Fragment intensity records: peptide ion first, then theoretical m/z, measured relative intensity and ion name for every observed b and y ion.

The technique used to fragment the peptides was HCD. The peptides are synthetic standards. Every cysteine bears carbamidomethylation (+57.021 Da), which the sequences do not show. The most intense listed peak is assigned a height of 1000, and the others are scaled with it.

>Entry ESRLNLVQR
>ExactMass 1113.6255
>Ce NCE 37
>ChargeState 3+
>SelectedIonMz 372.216
1. 175.119 [570] [y1]
2. 303.178 [1000] [y2]
3. 373.183 [110] [b3]
4. 402.246 [590] [y3]
5. 486.267 [40] [b4]
6. 493.299 [90] [y8²⁺]
7. 515.330 [160] [y4]
8. 600.310 [230] [b5]
9. 629.373 [40] [y5]
10. 713.394 [30] [b6]
11. 742.457 [20] [y6]
//

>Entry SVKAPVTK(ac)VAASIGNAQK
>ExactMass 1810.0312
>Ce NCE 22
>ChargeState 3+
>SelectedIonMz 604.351
1. 147.113 [110] [y1]
2. 187.108 [50] [b2]
3. 315.203 [50] [b3]
4. 346.208 [30] [y3]
5. 394.717 [50] [y8²⁺]
6. 427.261 [550] [b8²⁺]
7. 430.235 [120] [y9²⁺]
8. 460.251 [140] [y4]
9. 476.795 [960] [b9²⁺]
10. 479.769 [60] [y10²⁺]
11. 512.313 [990] [b10²⁺]
12. 517.273 [770] [y5]
13. 547.832 [480] [b11²⁺]
14. 582.361 [300] [b6]
15. 591.348 [260] [b12²⁺]
16. 615.346 [60] [y12²⁺]
17. 630.357 [400] [y6]
18. 647.890 [100] [b13²⁺]
19. 676.401 [120] [b14²⁺]
20. 683.409 [40] [b7]
21. 717.389 [850] [y7]
22. 733.422 [60] [b15²⁺]
23. 768.941 [110] [b16²⁺]
24. 788.426 [840] [y8]
25. 812.973 [50] [y16²⁺]
26. 832.970 [100] [b17²⁺]
27. 853.514 [450] [b8]
28. 859.463 [1000] [y9]
29. 952.583 [210] [b9]
30. 958.532 [250] [y10]
//

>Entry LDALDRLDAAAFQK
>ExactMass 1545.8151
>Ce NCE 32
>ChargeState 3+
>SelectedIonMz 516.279
1. 147.113 [160] [y1]
2. 229.118 [420] [b2]
3. 275.171 [110] [y2]
4. 300.155 [100] [b3]
5. 422.240 [110] [y3]
6. 493.277 [90] [y4]
7. 510.285 [120] [y9²⁺]
8. 564.314 [50] [y5]
9. 567.799 [210] [y10²⁺]
10. 624.341 [260] [y11²⁺]
11. 635.351 [90] [y6]
12. 659.859 [980] [y12²⁺]
13. 684.367 [90] [b6]
14. 717.373 [1000] [y13²⁺]
15. 750.378 [30] [y7]
16. 863.462 [20] [y8]
17. 912.479 [10] [b8]
18. 1125.590 [10] [b11]
//

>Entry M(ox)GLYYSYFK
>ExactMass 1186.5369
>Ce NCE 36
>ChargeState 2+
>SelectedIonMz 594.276
1. 147.113 [660] [y1]
2. 205.064 [940] [b2]
3. 294.181 [1000] [y2]
4. 318.148 [840] [b3]
5. 457.245 [350] [y3]
6. 481.212 [30] [b4]
7. 544.277 [740] [y4]
8. 707.340 [620] [y5]
9. 870.403 [880] [y6]
10. 983.487 [80] [y7]
11. 1040.509 [160] [y8]
//

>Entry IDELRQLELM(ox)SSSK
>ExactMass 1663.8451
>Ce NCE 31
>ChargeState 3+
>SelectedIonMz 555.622
1. 147.113 [50] [y1]
2. 229.118 [170] [b2]
3. 234.145 [40] [y2]
4. 321.177 [30] [y3]
5. 334.668 [20] [y6²⁺]
6. 358.161 [30] [b3]
7. 378.206 [30] [b6²⁺]
8. 408.209 [70] [y4]
9. 499.269 [20] [b8²⁺]
10. 555.244 [40] [y5]
11. 555.811 [90] [b9²⁺]
12. 597.811 [60] [y10²⁺]
13. 627.346 [20] [b5]
14. 654.353 [160] [y11²⁺]
15. 668.328 [120] [y6]
16. 718.874 [440] [y12²⁺]
17. 755.405 [70] [b6]
18. 776.388 [1000] [y13²⁺]
19. 797.371 [70] [y7]
20. 868.489 [20] [b7]
21. 910.455 [10] [y8]
22. 997.531 [50] [b8]
//

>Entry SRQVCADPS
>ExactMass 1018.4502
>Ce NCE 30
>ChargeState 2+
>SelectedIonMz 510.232
1. 203.103 [860] [y2]
2. 316.153 [30] [b5²⁺]
3. 318.130 [50] [y3]
4. 351.671 [20] [b6²⁺]
5. 372.199 [20] [b3]
6. 409.185 [30] [b7²⁺]
7. 471.267 [100] [b4]
8. 631.298 [50] [b5]
9. 702.335 [90] [b6]
10. 817.362 [1000] [b7]
//

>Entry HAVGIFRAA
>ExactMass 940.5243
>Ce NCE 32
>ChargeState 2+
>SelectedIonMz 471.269
1. 161.092 [10] [y2]
2. 209.103 [830] [b2]
3. 308.172 [90] [b3]
4. 317.193 [20] [y3]
5. 365.193 [20] [b4]
6. 391.227 [40] [b7²⁺]
7. 426.746 [20] [b8²⁺]
8. 464.262 [60] [y4]
9. 478.277 [40] [b5]
10. 577.346 [30] [y5]
11. 634.367 [480] [y6]
12. 733.436 [1000] [y7]
13. 804.473 [740] [y8]
//

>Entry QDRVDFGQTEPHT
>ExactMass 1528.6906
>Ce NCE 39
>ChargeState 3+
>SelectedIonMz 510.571
1. 120.066 [83] [y1]
2. 129.066 [71] [y2²⁺]
3. 242.114 [24] [y4²⁺]
4. 244.093 [12] [b2]
5. 257.124 [357] [y2]
6. 307.648 [71] [b5²⁺]
7. 354.177 [1000] [y3]
8. 400.194 [95] [b3]
9. 409.693 [48] [b7²⁺]
10. 483.220 [71] [y4]
11. 499.262 [60] [b4]
12. 516.225 [36] [y9²⁺]
13. 584.267 [119] [y5]
14. 614.289 [524] [b5]
15. 761.358 [48] [b6]
16. 769.348 [24] [y7]
17. 818.379 [143] [b7]
18. 946.438 [24] [b8]
//

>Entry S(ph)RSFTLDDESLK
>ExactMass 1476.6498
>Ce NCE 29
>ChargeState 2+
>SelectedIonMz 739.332
1. 147.113 [950] [y1]
2. 260.197 [590] [y2]
3. 324.107 [120] [b2]
4. 347.229 [710] [y3]
5. 476.271 [1000] [y4]
6. 591.298 [780] [y5]
7. 655.833 [890] [y11²⁺]
8. 706.325 [280] [y6]
9. 772.339 [130] [b6]
10. 819.409 [170] [y7]
11. 887.366 [220] [b7]
12. 920.457 [180] [y8]
13. 1002.393 [260] [b8]
14. 1067.526 [210] [y9]
15. 1154.558 [310] [y10]
16. 1218.467 [190] [b10]
17. 1331.552 [190] [b11]
//

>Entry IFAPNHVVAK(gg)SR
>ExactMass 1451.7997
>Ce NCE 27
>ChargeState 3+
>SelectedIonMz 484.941
1. 175.119 [10] [y1]
2. 261.160 [190] [b2]
3. 332.197 [30] [b3]
4. 340.679 [20] [b6²⁺]
5. 455.764 [100] [y7²⁺]
6. 504.289 [40] [y3]
7. 512.786 [60] [y8²⁺]
8. 561.312 [560] [y9²⁺]
9. 575.326 [100] [y4]
10. 596.831 [1000] [y10²⁺]
11. 670.365 [510] [y11²⁺]
12. 674.394 [230] [y5]
13. 680.352 [10] [b6]
14. 773.463 [90] [y6]
15. 910.522 [40] [y7]
16. 1024.565 [20] [y8]
//